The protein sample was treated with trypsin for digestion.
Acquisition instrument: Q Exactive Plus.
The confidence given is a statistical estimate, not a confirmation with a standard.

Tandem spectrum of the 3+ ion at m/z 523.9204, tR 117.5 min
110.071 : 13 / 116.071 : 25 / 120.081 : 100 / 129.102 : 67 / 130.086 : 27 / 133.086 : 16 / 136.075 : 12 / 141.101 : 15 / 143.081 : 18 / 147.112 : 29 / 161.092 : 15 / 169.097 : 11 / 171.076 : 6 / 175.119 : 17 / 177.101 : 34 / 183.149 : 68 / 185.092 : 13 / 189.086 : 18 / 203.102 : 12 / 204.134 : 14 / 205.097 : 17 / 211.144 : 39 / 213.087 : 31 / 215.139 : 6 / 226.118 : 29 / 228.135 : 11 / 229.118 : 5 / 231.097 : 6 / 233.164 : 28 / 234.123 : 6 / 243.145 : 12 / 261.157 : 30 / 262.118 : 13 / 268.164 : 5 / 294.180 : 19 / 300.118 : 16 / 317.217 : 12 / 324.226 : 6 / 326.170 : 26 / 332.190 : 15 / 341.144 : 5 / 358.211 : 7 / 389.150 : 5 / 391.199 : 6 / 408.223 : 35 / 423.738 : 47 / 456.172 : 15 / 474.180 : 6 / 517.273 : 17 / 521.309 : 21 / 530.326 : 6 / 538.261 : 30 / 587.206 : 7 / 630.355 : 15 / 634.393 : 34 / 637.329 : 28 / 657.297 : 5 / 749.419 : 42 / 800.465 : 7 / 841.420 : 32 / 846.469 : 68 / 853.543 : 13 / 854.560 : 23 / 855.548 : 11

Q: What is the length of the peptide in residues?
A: 14 residues in total.

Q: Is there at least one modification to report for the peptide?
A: No, none.

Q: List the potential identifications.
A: STESSMTPDLLNFK - 99%

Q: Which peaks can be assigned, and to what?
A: imm(F) 120.081 | y7 846.469 | y1-H2O 129.102 | y7++ 423.738 | y6 749.419 | y3 408.223 | y5 634.393 | y4++ 261.157 | y1 147.112 | y1-NH3 130.086 | internal PDL 326.170 | y4 521.309 | y2 294.180 | b2 189.086 | b3-H2O 300.118 | a2 161.092 | b2-H2O 171.076 | y3-NH3 391.199 | b5-H2O 474.180

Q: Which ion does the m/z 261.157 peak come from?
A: Peak at m/z 261.157, assigned y4++: the last 4 residues (LNFK), charge 2+.

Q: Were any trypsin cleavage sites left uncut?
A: The peptide contains none.